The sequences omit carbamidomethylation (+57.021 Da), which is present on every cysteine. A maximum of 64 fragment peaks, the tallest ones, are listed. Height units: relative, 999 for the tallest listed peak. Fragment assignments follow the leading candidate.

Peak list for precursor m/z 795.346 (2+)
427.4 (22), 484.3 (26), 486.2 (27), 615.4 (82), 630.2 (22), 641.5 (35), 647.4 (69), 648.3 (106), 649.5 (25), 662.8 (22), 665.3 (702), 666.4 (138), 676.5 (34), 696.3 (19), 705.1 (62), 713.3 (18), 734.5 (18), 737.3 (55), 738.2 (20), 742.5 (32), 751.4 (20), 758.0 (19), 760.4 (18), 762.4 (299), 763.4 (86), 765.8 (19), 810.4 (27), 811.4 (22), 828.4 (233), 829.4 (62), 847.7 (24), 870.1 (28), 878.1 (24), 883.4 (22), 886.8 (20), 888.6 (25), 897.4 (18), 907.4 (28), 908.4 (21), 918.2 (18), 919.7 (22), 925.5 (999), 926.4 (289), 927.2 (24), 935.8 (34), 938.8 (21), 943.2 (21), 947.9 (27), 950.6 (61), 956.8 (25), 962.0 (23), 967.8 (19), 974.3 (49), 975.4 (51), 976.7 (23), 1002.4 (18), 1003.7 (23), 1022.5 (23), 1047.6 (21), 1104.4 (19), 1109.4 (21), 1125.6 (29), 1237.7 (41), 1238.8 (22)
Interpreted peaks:
mz,ion
665.3,y6
828.4,y7
975.4,y8
486.2,b4
615.4,b5
762.4,b6
925.5,b7
1022.5,b8
1237.7,b10
647.4,y6-H2O
648.3,y6-NH3
810.4,y7-H2O
907.4,b7-H2O
666.4,y6 M+1
763.4,b6 M+1
829.4,y7 M+1
926.4,b7 M+1
1238.8,b10 M+1
Best hit: DRDVEFYPSQNGY
Reliability: very strong
Elemental formula: C70H96N18O25; Theoretical neutral mass: 1588.6794 Da; Bond coverage: 6 of 12; Precursor neutral mass: 1588.677 Da

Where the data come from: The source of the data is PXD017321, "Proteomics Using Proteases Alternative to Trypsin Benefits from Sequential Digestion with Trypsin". The sample material stems from Schizosaccharomyces pombe OY26. Cells lysed in RIPA with protease inhibitors, short in-gel run on 4-12% Bis-Tris gel, reduction/alkylation, in-gel digestion (AspN or GluC, 16 h), C18 StageTip desalting; nanoLC C18 110 min gradient, Orbitrap Elite, top-20 CID in ion trap. Experimental condition: strain: oy26; material: whole cell lysate; extract: in-gel digest with AspN. Digestion: Asp-N. The measurements used LTQ Orbitrap Elite as the mass spectrometer and CID for fragmentation. Fragment m/z values are accurate only to about 0.5.